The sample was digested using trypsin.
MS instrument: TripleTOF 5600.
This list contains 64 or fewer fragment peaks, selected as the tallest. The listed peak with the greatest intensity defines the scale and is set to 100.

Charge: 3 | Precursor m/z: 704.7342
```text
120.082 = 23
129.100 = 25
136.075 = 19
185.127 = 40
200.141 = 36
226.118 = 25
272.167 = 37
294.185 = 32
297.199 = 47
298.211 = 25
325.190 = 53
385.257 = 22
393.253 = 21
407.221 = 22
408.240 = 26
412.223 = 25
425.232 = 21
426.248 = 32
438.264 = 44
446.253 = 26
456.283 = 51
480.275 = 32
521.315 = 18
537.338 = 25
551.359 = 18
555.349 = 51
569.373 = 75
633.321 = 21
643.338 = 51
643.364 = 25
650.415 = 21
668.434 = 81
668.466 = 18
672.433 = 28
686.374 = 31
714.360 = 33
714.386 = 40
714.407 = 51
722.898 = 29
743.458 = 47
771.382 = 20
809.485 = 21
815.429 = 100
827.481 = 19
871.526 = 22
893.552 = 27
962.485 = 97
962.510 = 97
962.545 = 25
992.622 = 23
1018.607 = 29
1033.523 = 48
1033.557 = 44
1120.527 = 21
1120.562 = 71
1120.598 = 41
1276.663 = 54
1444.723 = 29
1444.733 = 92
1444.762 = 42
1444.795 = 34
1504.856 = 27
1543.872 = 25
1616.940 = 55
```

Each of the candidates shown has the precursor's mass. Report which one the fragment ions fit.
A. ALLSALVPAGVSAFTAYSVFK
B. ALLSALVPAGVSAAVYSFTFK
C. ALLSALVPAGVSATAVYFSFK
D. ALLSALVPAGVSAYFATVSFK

A, sequence ALLSALVPAGVSAFTAYSVFK.

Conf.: almost certain, 99%
Labelled peaks: 294.185 y2 | 393.253 y3 | 480.275 y4 | 643.338 y5 | 714.386 y6 | 815.429 y7 | 962.510 y8 | 1033.523 y9 | 1120.562 y10 | 1276.663 y12 | 1444.733 y14 | 185.127 b2 | 298.211 b3 | 456.283 b5 | 569.373 b6 | 668.434 b7 | 893.552 b10 | 992.622 b11 | 714.360 y14-NH3 2+ | 438.264 b5-H2O | 551.359 b6-H2O | 650.415 b7-H2O | 226.118 PAG internal | 325.190 VPAG internal | 412.223 PAGVS internal | 120.082 immonium F | 136.075 immonium Y